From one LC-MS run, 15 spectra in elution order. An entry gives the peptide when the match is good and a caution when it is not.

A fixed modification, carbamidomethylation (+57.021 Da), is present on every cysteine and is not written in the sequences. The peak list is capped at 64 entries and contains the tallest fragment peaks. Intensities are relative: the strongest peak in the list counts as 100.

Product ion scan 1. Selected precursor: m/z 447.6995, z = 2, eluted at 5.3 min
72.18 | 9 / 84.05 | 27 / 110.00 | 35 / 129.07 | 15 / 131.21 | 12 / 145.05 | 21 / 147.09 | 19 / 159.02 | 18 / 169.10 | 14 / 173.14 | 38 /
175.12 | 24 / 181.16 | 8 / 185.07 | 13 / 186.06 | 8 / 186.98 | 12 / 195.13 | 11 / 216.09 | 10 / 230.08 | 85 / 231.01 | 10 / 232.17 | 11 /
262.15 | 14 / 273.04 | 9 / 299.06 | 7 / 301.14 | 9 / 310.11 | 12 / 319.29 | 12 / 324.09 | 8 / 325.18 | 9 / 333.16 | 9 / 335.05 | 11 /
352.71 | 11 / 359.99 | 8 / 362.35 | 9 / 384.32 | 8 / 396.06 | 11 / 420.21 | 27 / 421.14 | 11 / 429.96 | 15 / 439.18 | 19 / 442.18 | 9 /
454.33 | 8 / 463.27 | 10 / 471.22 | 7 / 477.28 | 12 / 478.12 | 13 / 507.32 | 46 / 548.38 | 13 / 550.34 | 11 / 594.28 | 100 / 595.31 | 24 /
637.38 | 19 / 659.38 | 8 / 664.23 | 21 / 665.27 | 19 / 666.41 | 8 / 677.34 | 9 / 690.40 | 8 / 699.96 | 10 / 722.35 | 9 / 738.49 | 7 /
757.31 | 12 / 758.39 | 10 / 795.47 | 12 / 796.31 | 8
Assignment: DGGASSTGSR [near certain, 99%]
Interpreted peaks:
175.12 y1 +R
262.15 y2 +S
319.29 y3 +G
420.21 y4 +T
507.32 y5 +S
594.28 y6 +S
333.16 y7++ +A
722.35 y8 +G
173.14 b2 +DG
230.08 b3 +G
301.14 b4 +A
324.09 y7-H2O++
145.05 a2
273.04 a4
421.14 y4 iso1
595.31 y6 iso1

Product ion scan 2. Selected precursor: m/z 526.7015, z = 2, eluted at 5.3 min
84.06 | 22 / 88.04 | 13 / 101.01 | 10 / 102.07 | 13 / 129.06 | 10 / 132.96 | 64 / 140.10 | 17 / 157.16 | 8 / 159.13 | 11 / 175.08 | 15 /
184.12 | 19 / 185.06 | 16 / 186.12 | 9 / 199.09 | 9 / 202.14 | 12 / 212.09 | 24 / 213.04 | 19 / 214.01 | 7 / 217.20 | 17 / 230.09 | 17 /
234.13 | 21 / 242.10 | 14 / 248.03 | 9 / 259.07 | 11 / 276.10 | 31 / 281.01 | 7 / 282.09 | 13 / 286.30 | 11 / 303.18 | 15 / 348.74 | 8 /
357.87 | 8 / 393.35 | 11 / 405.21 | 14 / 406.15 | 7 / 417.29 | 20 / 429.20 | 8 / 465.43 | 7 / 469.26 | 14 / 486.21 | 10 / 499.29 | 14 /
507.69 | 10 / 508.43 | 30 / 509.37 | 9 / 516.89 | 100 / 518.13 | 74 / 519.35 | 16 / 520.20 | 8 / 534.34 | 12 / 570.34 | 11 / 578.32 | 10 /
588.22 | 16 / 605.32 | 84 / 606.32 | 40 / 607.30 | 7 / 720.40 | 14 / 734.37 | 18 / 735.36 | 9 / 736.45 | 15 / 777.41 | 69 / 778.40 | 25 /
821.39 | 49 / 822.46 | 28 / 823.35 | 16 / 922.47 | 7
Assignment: DCGDAEGNSK [near certain, 99%]
Interpreted peaks:
234.13 y2 +SK
405.21 y4 +GN
534.34 y5 +E
605.32 y6 +A
303.18 y6++
720.40 y7 +D
777.41 y8 +G
469.26 y9++ +C
276.10 b2 +DC
129.06 y1-H2O
88.04 a1
248.03 a2
606.32 y6 iso1
778.40 y8 iso1

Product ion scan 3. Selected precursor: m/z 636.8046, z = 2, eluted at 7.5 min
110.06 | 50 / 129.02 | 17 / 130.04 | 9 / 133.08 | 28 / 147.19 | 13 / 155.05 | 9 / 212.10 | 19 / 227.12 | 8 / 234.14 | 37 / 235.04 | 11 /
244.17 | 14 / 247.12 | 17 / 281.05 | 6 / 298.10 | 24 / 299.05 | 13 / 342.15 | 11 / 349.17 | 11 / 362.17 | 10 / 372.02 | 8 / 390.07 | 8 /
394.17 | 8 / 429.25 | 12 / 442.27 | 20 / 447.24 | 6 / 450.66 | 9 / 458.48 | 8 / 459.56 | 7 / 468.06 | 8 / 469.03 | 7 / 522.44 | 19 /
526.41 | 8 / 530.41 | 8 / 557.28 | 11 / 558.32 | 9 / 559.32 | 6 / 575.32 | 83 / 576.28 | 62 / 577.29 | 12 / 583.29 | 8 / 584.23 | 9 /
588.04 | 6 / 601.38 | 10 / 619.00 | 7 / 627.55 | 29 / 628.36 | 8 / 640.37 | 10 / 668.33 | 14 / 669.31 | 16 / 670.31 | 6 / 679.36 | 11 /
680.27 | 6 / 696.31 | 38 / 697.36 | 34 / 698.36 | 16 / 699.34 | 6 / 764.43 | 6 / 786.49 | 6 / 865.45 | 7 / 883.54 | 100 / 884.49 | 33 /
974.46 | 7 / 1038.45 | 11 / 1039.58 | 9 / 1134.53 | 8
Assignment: ASACPGQATGQPK [near certain, 99%]
Interpreted peaks:
147.19 y1 +K
244.17 y2 +P
429.25 y4 +GQ
530.41 y5 +T
601.38 y6 +A
786.49 y8 +GQ
883.54 y9 +P
442.27 y9++
522.44 y10++ +C
390.07 b4
129.02 y1-H2O
227.12 y2-NH3
583.29 y6-H2O
865.45 y9-H2O
212.10 b3-H2O
526.41 b6-H2O
362.17 a4
372.02 b4-H2O or y3
884.49 y9 iso1

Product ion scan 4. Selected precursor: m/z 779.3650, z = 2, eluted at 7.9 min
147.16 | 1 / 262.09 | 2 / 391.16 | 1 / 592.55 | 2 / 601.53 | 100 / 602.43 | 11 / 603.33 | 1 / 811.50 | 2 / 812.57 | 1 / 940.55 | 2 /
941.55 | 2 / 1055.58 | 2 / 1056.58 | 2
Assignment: EGGVEEAGGPPASLCK [toss-up, 60%]; alternatively anything else [toss-up, 40%]
Interpreted peaks:
147.16 y1 +K
601.53 b6
811.50 y8-H2O
602.43 b6 iso1
812.57 y8-H2O iso1

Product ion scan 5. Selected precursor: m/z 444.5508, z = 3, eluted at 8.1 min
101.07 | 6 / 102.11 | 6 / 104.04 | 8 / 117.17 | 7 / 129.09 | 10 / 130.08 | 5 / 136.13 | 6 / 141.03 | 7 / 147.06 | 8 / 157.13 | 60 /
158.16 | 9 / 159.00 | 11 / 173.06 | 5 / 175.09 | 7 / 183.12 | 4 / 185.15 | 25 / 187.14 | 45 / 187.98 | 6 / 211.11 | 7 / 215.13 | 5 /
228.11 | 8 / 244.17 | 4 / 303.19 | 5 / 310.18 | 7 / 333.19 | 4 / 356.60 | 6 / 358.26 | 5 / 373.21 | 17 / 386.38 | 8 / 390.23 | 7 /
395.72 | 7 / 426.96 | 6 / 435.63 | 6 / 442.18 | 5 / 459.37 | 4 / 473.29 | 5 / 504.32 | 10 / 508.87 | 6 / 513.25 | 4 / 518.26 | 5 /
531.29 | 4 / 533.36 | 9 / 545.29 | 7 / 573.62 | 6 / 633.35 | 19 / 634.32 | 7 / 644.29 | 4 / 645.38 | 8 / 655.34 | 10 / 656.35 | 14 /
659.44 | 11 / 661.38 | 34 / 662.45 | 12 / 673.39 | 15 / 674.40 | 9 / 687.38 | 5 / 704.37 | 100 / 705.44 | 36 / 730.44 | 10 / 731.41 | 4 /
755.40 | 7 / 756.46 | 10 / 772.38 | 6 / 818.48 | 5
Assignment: GEEASQAQMRPK [near certain, 99%]
Interpreted peaks:
147.06 y1 +K
531.29 y4 +MRP
659.44 y5 +Q
730.44 y6 +A
473.29 y8++ +SQ
508.87 y9++ +A
187.14 b2 +GE
673.39 b7
129.09 y1-H2O
655.34 b7-H2O
656.35 b7-NH3
104.04 imm. M
674.40 b7 iso1
731.41 y6 iso1

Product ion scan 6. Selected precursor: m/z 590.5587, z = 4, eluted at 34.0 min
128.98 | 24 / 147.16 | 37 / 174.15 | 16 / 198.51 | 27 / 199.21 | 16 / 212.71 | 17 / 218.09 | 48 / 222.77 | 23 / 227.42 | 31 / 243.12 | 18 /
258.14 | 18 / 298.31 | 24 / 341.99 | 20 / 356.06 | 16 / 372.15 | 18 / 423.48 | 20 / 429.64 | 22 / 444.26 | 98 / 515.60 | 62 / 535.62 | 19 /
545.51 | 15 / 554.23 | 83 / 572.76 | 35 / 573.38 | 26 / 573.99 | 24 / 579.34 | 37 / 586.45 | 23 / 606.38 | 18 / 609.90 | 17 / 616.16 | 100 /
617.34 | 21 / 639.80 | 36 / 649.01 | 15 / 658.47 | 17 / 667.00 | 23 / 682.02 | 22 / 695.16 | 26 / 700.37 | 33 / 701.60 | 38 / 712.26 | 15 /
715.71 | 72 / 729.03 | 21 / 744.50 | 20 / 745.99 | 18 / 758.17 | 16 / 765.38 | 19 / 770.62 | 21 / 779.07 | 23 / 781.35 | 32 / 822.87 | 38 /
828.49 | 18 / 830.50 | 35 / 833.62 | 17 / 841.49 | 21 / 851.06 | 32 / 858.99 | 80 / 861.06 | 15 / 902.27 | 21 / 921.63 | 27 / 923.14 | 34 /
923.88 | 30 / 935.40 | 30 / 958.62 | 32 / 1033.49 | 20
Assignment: (pyro)-QRRPLRPQVVTDDDGQAPEAK [near certain, 99%]
Interpreted peaks:
147.16 y1 +K
218.09 y2 +A
174.15 y3++ +E
444.26 y4 +P
222.77 y4++
258.14 y5++ +A
700.37 y7 +GQ
212.71 b3++ +(pyro)-QRR
715.71 b12++
515.60 b13+++ +D
830.50 b14++ +D
554.23 b14+++
858.99 b15++ +G
923.14 b16++ +Q
958.62 b17++ +A
649.01 b11-H2O++
606.38 a5

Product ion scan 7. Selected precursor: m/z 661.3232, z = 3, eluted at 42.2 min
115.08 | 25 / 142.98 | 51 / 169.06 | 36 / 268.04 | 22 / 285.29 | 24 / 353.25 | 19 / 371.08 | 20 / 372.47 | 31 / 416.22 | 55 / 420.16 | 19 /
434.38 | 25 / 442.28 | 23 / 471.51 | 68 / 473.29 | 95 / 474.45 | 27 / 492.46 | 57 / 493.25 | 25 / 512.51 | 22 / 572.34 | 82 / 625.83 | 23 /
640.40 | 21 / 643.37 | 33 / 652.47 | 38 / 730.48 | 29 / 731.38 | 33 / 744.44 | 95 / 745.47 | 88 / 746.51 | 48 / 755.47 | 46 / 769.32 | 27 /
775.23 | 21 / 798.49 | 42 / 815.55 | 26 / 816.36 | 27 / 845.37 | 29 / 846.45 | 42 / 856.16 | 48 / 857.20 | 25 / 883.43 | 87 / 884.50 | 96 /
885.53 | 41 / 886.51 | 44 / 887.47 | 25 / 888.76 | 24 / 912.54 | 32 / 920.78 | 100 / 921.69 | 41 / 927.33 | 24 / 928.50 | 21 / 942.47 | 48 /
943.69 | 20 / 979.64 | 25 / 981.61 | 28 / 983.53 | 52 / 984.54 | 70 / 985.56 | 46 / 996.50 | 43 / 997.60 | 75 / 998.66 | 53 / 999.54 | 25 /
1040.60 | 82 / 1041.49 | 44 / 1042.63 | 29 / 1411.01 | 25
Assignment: AAEDSARPELPDSAVGPGSR [near certain, 99%]
Interpreted peaks:
416.22 y4
473.29 y5 +G
572.34 y6 +V
643.37 y7 +A
730.48 y8 +S
845.37 y9 +D
942.47 y10 +P
471.51 y10++
856.16 y17++
920.78 y18++ +E
142.98 b2 +AA
927.33 b9
1040.60 b10 +L
115.08 a2
798.49 y16++ or b8
474.45 y5 iso1
1041.49 b10 iso1

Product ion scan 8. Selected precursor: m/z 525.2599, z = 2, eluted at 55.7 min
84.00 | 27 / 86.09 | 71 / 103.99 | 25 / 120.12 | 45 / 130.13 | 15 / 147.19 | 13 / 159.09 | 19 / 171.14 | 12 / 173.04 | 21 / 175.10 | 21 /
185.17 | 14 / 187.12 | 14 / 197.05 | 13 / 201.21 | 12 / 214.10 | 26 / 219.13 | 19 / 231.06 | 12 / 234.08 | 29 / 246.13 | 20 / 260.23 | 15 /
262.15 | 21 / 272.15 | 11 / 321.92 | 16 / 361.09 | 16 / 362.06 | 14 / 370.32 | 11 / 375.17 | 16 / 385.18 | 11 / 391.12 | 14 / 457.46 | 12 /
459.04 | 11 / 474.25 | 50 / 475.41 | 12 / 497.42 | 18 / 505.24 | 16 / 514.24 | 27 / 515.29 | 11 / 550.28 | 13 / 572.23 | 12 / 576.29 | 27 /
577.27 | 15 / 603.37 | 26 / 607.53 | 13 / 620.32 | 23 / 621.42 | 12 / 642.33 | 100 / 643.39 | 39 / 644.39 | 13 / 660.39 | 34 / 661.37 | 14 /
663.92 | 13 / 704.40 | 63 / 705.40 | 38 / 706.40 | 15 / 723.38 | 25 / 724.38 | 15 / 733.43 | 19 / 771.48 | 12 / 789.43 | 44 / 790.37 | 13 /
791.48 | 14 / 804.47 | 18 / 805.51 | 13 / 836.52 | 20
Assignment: EDTKESNVK [likely, 75%]; alternatively SGSSQELDVK [long shot, 10%]; alternatively anything else [long shot, 15%]
Interpreted peaks, taking the likeliest candidate:
147.19 y1 +K
246.13 y2 +V
576.29 y5 +ESN
704.40 y6 +K
474.25 b4
130.13 y1-NH3
475.41 b4 iso1
705.40 y6 iso1

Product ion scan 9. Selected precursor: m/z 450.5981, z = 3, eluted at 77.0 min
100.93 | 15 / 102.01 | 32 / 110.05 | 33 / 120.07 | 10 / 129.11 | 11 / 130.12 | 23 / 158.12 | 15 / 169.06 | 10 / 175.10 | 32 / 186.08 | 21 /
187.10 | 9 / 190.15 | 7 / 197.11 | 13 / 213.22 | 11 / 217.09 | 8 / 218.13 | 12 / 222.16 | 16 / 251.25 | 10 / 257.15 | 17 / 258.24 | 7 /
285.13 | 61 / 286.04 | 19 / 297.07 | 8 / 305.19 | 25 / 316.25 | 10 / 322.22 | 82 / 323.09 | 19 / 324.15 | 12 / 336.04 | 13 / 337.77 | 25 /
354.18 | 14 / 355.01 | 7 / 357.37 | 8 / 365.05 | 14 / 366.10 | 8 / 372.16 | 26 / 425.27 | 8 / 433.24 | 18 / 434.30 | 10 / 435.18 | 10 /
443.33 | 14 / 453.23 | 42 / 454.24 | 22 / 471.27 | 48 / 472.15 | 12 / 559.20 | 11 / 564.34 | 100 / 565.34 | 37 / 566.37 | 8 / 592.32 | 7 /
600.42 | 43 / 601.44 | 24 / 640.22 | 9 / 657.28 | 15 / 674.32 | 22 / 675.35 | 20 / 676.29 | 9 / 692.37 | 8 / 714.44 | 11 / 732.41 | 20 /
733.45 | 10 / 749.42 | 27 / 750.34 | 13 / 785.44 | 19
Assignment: KKVSLNTYTPAK [very likely, 90%]
Interpreted peaks:
218.13 y2 +AK
257.15 b2 +KK
443.33 b4 +VS
222.16 b4++
336.04 b6++ +LN
130.12 y1-NH3
297.07 y3-H2O
425.27 b4-H2O
129.11 y1-H2O or b2++

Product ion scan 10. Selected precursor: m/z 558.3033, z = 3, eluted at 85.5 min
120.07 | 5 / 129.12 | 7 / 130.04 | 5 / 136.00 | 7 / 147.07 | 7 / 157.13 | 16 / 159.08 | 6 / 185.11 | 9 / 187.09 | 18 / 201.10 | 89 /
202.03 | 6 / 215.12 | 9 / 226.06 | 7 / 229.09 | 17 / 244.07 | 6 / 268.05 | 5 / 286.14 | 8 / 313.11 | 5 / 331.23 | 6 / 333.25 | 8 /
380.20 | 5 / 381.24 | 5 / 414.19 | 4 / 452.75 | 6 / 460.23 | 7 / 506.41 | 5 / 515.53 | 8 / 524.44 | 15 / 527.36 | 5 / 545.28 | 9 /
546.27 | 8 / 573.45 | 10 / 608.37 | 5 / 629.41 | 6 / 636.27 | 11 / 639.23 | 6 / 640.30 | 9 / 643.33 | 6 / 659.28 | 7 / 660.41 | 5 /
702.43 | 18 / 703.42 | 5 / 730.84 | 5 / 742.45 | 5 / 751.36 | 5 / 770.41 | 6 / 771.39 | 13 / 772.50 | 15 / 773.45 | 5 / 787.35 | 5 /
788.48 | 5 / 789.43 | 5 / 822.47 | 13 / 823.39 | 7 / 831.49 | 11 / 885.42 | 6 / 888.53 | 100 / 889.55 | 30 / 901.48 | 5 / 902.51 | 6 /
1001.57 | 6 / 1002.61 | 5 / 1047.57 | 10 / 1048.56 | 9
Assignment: AITIAGVPQSVTECVK [very likely, 90%]
Interpreted peaks:
147.07 y1 +K
636.27 y5
822.47 y7 +SV
1047.57 y9 +PQ
524.44 y9++
185.11 b2 +AI
286.14 b3 +T
527.36 b6 +IAG
129.12 y1-H2O
229.09 y2-NH3
381.24 b4-H2O
608.37 b7-H2O
157.13 a2
823.39 y7 iso1

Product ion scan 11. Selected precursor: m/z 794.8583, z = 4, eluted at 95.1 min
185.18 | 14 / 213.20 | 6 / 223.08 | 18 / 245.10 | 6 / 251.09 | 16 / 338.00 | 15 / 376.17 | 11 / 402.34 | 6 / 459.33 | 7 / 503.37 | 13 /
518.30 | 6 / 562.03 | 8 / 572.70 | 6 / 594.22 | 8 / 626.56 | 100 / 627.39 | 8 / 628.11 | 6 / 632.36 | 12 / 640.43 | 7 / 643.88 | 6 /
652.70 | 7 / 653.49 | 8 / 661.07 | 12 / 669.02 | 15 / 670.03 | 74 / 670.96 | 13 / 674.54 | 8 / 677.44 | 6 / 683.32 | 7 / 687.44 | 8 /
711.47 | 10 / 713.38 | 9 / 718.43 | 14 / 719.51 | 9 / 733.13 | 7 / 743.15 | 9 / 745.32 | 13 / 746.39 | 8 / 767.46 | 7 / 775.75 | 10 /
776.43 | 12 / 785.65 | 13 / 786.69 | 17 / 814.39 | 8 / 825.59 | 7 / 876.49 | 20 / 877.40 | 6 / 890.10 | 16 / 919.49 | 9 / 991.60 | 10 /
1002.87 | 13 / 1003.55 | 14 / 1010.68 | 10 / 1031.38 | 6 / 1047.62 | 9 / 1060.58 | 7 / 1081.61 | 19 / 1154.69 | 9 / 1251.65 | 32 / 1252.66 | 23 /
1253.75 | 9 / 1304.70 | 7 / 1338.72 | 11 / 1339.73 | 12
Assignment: (pyro)-QLSSNSHPKHCKYSISSSCSSSGDSGGVPR [very likely, 90%]
Interpreted peaks:
687.44 y7
503.37 y11++
626.56 y13++ +SC
1339.73 y14 +S
919.49 b16++
1081.61 b10-H2O
775.75 b13++ or y22-H2O+++

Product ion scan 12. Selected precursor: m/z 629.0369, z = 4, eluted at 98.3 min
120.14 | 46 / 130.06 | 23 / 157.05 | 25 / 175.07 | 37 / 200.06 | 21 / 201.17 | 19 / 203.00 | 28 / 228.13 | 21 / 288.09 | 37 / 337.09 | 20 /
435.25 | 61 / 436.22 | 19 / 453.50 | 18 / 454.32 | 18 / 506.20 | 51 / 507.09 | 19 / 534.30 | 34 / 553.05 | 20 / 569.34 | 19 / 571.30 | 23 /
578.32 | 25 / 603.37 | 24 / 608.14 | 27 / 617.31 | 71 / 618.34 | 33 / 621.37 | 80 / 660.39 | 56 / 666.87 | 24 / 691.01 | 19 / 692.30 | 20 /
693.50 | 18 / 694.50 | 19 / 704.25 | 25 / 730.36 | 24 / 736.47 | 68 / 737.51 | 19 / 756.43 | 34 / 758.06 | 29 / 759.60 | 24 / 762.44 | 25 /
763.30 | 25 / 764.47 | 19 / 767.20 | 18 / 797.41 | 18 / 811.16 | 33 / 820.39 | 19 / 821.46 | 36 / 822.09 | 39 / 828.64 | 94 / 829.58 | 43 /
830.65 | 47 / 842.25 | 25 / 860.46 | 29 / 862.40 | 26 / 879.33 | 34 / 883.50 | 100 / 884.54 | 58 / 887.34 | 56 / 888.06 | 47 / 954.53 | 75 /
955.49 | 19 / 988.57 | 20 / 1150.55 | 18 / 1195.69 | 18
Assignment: HCGYVLQPSTMRDEAFDPFDK [very likely, 90%]
Interpreted peaks:
506.20 y4
621.37 y5 +D
736.47 y12++
828.64 y14++ +PS
617.31 b5
730.36 b6 +L
130.06 y1-NH3
603.37 y5-H2O
337.09 b3-H2O
120.14 imm. F
507.09 y4 iso1
618.34 b5 iso1

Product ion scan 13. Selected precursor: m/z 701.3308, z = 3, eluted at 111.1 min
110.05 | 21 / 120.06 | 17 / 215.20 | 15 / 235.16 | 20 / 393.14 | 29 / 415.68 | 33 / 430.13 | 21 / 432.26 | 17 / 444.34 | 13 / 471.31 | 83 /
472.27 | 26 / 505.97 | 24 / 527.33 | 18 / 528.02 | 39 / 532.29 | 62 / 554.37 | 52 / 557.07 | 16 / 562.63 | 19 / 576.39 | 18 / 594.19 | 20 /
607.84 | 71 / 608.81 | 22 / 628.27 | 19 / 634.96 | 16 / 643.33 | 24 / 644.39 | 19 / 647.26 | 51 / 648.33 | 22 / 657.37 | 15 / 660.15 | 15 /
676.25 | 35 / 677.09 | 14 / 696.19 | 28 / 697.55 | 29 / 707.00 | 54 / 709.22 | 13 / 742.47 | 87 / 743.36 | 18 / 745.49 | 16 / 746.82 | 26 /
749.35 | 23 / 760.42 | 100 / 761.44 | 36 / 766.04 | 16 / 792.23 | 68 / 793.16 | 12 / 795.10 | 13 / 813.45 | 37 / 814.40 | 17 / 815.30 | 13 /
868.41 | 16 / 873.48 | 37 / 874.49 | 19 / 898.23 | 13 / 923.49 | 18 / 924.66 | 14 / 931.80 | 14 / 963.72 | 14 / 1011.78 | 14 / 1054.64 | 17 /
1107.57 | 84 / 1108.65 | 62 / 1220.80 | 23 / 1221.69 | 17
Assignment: ATTGTPTADRGDAAATDDPAAR [toss-up, 60%]; alternatively anything else [toss-up, 40%]
Interpreted peaks:
745.49 y7
444.34 y9++ +AA
432.26 b5
634.96 b14-H2O++ or y13-H2O++

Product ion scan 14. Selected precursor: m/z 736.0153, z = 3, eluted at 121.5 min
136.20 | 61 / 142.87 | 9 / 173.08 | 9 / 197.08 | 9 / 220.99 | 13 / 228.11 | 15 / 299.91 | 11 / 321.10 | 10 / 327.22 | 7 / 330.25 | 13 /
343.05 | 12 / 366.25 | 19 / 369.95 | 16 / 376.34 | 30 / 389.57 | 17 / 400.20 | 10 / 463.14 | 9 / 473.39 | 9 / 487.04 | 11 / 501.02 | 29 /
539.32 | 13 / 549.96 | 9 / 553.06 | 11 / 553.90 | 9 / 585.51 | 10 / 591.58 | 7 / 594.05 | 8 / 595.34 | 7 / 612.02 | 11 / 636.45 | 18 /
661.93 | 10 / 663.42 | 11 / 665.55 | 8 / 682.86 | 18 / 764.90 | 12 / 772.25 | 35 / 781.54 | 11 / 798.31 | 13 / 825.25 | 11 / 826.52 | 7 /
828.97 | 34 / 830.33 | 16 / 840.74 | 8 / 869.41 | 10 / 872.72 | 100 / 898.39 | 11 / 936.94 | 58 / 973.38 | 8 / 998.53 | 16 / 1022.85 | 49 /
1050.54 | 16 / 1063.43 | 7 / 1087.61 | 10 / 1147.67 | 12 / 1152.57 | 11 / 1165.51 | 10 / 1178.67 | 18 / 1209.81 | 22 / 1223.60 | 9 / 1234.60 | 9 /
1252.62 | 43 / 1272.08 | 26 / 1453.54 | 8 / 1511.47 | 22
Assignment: YGIESIYQAMTHFACLSSK [near certain, 99%]
Interpreted peaks:
321.10 y3 +SSK
665.55 y6 +ACL
1050.54 y9 +THF
591.58 y10++ +M
1252.62 y11 +A
772.25 y13++ +YQ
828.97 y14++ +I
553.06 y14+++
872.72 y15++ +S
936.94 y16++ +E
220.99 b2 +YG
463.14 b4 +IE
663.42 b6 +SI
826.52 b7 +Y
136.20 imm. Y

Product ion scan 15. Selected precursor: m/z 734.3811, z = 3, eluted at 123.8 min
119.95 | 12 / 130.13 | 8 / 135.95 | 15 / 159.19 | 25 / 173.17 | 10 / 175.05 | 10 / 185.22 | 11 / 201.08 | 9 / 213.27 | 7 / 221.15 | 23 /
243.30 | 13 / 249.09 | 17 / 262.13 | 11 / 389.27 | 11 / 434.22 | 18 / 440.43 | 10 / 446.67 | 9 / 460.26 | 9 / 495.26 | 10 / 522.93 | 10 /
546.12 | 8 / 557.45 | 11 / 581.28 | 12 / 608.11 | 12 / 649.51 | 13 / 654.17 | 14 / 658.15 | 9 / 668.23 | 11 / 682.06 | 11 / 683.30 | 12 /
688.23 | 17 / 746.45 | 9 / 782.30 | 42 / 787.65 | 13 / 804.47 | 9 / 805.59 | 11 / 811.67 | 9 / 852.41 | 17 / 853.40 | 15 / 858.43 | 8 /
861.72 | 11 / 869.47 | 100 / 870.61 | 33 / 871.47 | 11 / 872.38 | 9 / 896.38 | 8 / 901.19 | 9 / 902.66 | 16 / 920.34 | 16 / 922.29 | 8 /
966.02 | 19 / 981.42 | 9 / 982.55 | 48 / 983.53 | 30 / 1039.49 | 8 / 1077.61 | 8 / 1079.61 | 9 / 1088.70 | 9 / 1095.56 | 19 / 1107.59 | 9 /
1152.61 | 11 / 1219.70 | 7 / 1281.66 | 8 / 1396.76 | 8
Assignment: TFLGSSLVDWLISNSFTASR [near certain, 99%]
Interpreted peaks:
175.05 y1 +R
262.13 y2 +S
434.22 y4 +TA
581.28 y5 +F
668.23 y6 +S
782.30 y7 +N
869.47 y8 +S
982.55 y9 +I
1095.56 y10 +L
1281.66 y11 +W
1396.76 y12 +D
249.09 b2 +TF
1219.70 b11
852.41 y8-NH3
1077.61 y10-H2O
221.15 a2
920.34 y17++ or b9
119.95 imm. F
159.19 imm. W
870.61 y8 iso1
983.53 y9 iso1

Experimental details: The sample was sourced from Homo sapiens. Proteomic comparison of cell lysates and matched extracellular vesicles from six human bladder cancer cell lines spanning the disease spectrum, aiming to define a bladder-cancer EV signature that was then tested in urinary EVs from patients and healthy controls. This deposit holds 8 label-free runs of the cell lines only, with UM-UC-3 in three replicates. The peptides result from digestion with trypsin. Run on Orbitrap Eclipse, fragmented with HCD. Fragment masses are of low resolution, good to about 0.5 m/z.